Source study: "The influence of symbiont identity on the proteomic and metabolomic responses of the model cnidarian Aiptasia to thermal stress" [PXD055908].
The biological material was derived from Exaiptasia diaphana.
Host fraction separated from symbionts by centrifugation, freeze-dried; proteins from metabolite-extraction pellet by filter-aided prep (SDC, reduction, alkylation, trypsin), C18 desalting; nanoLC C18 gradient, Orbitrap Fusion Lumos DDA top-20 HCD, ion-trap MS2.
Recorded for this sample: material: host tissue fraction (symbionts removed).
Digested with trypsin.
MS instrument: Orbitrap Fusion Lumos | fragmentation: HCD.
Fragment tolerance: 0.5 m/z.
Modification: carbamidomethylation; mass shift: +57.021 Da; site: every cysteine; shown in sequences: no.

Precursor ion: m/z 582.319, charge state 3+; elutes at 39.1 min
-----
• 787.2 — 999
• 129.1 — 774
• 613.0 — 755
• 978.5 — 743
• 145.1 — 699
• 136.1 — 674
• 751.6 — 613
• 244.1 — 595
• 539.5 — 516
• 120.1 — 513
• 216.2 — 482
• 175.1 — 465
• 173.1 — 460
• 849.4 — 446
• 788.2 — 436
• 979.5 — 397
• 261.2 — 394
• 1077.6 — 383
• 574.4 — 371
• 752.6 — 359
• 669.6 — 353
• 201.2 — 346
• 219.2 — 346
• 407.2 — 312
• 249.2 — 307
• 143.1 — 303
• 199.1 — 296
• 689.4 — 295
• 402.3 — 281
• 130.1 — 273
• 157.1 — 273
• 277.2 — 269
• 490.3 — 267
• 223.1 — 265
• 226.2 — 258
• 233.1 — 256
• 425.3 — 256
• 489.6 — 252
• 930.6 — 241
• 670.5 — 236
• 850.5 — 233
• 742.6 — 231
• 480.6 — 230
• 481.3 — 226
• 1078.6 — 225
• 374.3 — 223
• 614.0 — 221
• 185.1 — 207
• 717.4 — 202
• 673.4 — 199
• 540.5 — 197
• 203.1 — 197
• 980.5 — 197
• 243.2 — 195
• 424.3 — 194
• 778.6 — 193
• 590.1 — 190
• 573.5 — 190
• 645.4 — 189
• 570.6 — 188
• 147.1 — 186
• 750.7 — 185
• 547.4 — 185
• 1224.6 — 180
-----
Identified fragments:
147.1 → y1 +K
261.2 → y3 +GG
374.3 → y4 +L
717.4 → y7 +TLE
930.6 → y9 +NV
751.6 → y14^2
787.2 → y15^2 +A
173.1 → b2 +TA
244.1 → b3 +A
574.4 → b6 +ESN
129.1 → y1-18
243.2 → y3-18
226.2 → b3-18
1224.6 → b12-18
613.0 → b12-18^2
145.1 → a2
216.2 → a3
Leading candidate: TAAESNLKNVTLELGGK - 0.99
Molecular formula: C74H129N21O27 | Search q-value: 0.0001 | From protein: aldehyde dehydrogenase (NAD(+)) (A0A913Y8K8) | Organism: Exaiptasia diaphana | Observed mass: 1743.935 Da | Residues the ladder does not order: T1-A2, E4-N6, L7-K8, N9-V10, T11-E13